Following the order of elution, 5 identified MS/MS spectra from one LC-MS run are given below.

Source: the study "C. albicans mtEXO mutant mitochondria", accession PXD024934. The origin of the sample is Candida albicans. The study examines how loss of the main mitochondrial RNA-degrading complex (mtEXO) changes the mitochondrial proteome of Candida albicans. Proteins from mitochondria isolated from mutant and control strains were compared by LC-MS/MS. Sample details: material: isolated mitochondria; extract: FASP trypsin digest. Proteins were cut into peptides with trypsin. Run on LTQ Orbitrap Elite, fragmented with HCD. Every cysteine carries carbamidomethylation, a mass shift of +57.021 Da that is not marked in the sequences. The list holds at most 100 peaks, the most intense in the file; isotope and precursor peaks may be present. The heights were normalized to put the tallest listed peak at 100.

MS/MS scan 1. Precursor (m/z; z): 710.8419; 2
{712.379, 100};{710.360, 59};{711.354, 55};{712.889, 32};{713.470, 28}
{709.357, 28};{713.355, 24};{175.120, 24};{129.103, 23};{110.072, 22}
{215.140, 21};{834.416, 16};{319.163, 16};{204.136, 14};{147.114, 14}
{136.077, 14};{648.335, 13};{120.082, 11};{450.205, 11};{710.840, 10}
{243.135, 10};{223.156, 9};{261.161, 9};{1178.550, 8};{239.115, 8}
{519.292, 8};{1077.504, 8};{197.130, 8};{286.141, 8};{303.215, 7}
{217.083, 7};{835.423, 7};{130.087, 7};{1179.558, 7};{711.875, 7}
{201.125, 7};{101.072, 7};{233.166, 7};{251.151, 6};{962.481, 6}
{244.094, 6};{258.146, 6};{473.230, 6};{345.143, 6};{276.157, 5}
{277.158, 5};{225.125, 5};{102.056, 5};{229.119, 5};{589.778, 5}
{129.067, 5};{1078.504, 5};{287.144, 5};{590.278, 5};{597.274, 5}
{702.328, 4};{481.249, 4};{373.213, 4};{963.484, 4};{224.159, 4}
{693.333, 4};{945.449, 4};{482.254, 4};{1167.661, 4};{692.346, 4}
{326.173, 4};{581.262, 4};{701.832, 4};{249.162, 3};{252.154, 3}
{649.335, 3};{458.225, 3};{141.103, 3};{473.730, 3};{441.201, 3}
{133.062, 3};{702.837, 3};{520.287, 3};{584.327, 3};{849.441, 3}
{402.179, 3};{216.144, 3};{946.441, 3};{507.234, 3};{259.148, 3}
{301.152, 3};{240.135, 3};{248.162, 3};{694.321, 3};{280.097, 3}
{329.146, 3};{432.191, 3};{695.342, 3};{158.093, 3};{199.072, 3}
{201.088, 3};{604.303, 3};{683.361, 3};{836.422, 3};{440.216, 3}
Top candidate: ELTDQWESEKR (firm)
Chemical formula: C60H93N17O23
Monoisotopic mass: 1419.6630 Da
Precursor mass error: +4.4 ppm
Taxon: Candida albicans
Precursor neutral mass: 1419.669 Da
Peak assignments: 175.120 (y(1)), 303.215 (y(2)), 519.292 (y(4)), 648.335 (y(5)), 834.416 (y(6)), 962.481 (y(7)), 1077.504 (y(8)), 1178.550 (y(9)), 589.778 (y(9)²⁺), 243.135 (b(2)), 158.093 (y(1)-NH3), 945.449 (y(7)-NH3), 473.230 (y(7)-NH3²⁺), 581.262 (y(9)-NH3²⁺), 225.125 (b(2)-H2O), 326.173 (b(3)-H2O), 441.201 (b(4)-H2O), 102.056 (a(1)), 215.140 (a(2)), 701.832 (p-H2O²⁺), 702.328 (p-NH3²⁺), 710.840 (p²⁺), 345.143 (TDQ internal), 458.225 (LTDQ internal), 101.072 (imm Q), 216.144 (a(2) iso1), 473.730 (y(7)-NH3²⁺ iso1), 590.278 (y(9)²⁺ iso1), 649.335 (y(5) iso1), 835.423 (y(6) iso1), 836.422 (y(6) iso2), 963.484 (y(7) iso1), 1078.504 (y(8) iso1), 1179.558 (y(9) iso1)

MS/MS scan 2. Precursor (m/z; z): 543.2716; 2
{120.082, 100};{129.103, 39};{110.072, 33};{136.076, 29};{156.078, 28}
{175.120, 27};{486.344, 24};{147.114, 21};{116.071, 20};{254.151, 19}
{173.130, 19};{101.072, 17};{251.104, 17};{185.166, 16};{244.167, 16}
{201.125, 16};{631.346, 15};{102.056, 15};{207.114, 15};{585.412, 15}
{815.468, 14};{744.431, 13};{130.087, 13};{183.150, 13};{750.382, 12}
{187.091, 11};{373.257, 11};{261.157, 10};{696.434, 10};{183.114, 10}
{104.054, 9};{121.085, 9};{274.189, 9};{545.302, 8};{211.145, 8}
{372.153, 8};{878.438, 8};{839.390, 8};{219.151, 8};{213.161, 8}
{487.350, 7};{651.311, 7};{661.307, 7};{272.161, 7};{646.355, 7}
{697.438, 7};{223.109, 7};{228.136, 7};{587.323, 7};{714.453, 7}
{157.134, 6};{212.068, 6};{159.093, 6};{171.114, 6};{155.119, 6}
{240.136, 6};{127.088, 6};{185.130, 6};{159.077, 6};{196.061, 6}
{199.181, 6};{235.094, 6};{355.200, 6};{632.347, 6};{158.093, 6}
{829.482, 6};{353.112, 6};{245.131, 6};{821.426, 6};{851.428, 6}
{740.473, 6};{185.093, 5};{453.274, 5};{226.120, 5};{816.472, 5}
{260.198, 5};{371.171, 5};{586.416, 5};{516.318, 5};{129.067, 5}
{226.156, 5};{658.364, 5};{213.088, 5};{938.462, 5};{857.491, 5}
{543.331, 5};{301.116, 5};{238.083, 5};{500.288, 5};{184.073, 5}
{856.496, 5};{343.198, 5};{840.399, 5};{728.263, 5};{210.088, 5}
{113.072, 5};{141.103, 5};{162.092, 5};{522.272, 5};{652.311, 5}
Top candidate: FSSIENFNK (firm)
Chemical formula: C49H72N12O16
Monoisotopic mass: 1084.5189 Da
Precursor mass error: +8.9 ppm
Taxon: Candida albicans
Precursor neutral mass: 1084.529 Da
Peak assignments: 147.114 (y(1)), 261.157 (y(2)), 522.272 (y(4)), 651.311 (y(5)), 851.428 (y(7)), 938.462 (y(8)), 129.103 (y(1)-H2O), 130.087 (y(1)-NH3), 207.114 (a(2)), 102.056 (imm E), 120.082 (imm F), 121.085 (imm F iso1), 652.311 (y(5) iso1)

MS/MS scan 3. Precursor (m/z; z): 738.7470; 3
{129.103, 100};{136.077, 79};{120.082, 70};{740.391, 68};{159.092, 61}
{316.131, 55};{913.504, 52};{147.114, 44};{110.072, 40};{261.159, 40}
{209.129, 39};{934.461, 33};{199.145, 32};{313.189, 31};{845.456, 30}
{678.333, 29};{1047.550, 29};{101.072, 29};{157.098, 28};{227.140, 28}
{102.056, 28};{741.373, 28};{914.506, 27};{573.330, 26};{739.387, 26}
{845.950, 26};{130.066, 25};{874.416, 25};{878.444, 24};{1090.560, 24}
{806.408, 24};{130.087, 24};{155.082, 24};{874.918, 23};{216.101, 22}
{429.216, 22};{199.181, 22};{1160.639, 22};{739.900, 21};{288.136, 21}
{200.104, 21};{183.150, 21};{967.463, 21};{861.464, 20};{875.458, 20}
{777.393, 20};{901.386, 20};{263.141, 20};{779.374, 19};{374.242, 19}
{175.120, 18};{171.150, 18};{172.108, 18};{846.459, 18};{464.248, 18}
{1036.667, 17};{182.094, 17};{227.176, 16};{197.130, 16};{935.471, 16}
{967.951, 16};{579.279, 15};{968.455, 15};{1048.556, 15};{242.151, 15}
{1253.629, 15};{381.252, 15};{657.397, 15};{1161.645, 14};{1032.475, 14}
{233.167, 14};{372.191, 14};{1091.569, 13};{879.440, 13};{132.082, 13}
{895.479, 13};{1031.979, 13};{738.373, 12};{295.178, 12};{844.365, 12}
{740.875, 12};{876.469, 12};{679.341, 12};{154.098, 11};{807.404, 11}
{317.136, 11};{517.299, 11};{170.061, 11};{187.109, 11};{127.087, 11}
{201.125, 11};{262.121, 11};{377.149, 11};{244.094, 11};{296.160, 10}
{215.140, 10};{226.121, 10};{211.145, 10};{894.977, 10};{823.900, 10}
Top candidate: QALIVPINESHVPVAEELQK (good)
Chemical formula: C99H164N26O31
Monoisotopic mass: 2213.2056 Da
Precursor mass error: +6.1 ppm
Taxon: Candida albicans
Precursor neutral mass: 2213.219 Da
Peak assignments: 147.114 (y(1)), 517.299 (y(4)), 913.504 (y(8)), 845.456 (y(15)²⁺), 894.977 (y(16)²⁺), 200.104 (b(2)), 313.189 (b(3)), 129.103 (y(1)-H2O), 130.087 (y(1)-NH3), 182.094 (b(2)-H2O), 295.178 (b(3)-H2O), 296.160 (b(3)-NH3), 101.072 (a(1)), 172.108 (a(2)), 102.056 (imm E), 110.072 (imm H), 895.479 (y(16)²⁺ iso1), 914.506 (y(8) iso1)
Looks chimeric with: WELLQQVDTSTR/2 at m/z 738.38, with 175.120 (y(1)), 316.131 (b(2)), 429.216 (b(3)), 464.248 (y(4)), 579.279 (y(5)), 806.408 (y(7)), 934.461 (y(8)), 1047.550 (y(9)), 1160.639 (y(10))

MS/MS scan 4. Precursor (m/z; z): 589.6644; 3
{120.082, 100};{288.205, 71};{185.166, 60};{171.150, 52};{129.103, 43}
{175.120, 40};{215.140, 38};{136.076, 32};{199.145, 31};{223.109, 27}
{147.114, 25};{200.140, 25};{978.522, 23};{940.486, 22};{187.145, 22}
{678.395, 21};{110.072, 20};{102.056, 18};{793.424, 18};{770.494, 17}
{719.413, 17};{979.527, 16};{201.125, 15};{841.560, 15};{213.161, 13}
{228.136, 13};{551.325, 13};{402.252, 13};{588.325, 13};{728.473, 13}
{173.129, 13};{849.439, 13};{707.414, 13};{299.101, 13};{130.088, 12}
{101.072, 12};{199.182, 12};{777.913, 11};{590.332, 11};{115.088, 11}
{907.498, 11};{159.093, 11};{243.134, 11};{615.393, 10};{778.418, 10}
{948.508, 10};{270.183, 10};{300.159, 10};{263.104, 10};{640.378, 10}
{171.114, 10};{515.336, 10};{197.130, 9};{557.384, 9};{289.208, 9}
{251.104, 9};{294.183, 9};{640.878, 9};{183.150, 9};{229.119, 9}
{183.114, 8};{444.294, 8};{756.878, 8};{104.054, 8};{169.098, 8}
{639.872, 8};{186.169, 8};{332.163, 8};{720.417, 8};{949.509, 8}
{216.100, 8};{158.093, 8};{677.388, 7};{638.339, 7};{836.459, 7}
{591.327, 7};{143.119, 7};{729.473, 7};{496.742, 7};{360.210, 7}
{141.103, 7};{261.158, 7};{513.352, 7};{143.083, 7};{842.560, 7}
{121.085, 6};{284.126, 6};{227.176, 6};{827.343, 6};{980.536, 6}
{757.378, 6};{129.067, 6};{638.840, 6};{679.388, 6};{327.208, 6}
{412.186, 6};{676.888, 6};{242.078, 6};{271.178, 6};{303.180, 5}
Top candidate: LVSDGTDTHLILVDLR (good)
Chemical formula: C77H131N21O26
Monoisotopic mass: 1765.9574 Da
Precursor mass error: +7.9 ppm
Precursor neutral mass: 1765.971 Da
Peak assignments: 175.120 (y(1)), 288.205 (y(2)), 615.393 (y(5)), 728.473 (y(6)), 841.560 (y(7)), 676.888 (y(12)²⁺), 777.913 (y(14)²⁺), 213.161 (b(2)), 158.093 (y(1)-NH3), 271.178 (y(2)-NH3), 639.872 (y(11)-NH3²⁺), 185.166 (a(2)), 110.072 (imm H), 186.169 (a(2) iso1), 289.208 (y(2) iso1), 640.378 (y(11)-NH3²⁺ iso1), 640.878 (y(11)-NH3²⁺ iso2), 677.388 (y(12)²⁺ iso1), 729.473 (y(6) iso1), 778.418 (y(14)²⁺ iso1), 842.560 (y(7) iso1)

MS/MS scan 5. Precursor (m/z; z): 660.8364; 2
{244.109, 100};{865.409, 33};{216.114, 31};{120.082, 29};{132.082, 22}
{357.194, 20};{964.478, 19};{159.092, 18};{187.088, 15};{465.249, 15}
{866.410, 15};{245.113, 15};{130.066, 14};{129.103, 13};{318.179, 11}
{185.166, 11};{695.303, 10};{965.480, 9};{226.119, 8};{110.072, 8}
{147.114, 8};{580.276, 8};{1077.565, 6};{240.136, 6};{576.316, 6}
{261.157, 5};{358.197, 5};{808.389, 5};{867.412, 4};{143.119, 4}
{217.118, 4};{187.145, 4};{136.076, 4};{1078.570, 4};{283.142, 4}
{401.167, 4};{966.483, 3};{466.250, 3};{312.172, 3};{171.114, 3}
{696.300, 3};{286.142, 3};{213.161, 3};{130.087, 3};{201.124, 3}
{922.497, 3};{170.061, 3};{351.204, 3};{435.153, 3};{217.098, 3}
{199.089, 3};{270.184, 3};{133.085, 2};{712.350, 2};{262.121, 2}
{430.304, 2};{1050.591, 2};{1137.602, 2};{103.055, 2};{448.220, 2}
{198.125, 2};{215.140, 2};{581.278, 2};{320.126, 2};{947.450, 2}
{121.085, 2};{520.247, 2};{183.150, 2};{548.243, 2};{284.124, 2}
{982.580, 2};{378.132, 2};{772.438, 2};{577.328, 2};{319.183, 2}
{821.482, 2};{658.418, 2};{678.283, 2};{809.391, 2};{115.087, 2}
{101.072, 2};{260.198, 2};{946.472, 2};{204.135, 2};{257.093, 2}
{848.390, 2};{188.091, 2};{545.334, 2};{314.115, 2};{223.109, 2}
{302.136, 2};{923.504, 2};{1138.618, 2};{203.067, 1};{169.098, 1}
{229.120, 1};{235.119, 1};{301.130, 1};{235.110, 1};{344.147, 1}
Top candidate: GWLVGIDDFGNK (firm)
Chemical formula: C61H89N15O18
Monoisotopic mass: 1319.6510 Da
Precursor mass error: +5.5 ppm
Taxon: Candida albicans
Precursor neutral mass: 1319.658 Da
Peak assignments: 147.114 (y(1)), 261.157 (y(2)), 318.179 (y(3)), 465.249 (y(4)), 580.276 (y(5)), 695.303 (y(6)), 808.389 (y(7)), 865.409 (y(8)), 964.478 (y(9)), 1077.565 (y(10)), 244.109 (b(2)), 357.194 (b(3)), 129.103 (y(1)-H2O), 130.087 (y(1)-NH3), 448.220 (y(4)-NH3), 678.283 (y(6)-NH3), 848.390 (y(8)-NH3), 946.472 (y(9)-H2O), 947.450 (y(9)-NH3), 216.114 (a(2)), 143.119 (GI-CO internal), 171.114 (GI internal), 185.166 (LV-CO internal), 201.124 (ID-CO internal), 213.161 (LV internal), 229.120 (ID internal), 270.184 (LVG internal), 286.142 (GID internal), 320.126 (DFG internal), 344.147 (IDD internal), 378.132 (DDF internal), 401.167 (GIDD internal), 435.153 (DDFG internal), 120.082 (imm F), 159.092 (imm W), 121.085 (imm F iso1), 217.118 (a(2) iso1), 245.113 (b(2) iso1), 319.183 (y(3) iso1), 358.197 (b(3) iso1), 466.250 (y(4) iso1), 581.278 (y(5) iso1), 696.300 (y(6) iso1), 809.391 (y(7) iso1), 866.410 (y(8) iso1), 867.412 (y(8) iso2), 965.480 (y(9) iso1), 966.483 (y(9) iso2), 1078.570 (y(10) iso1)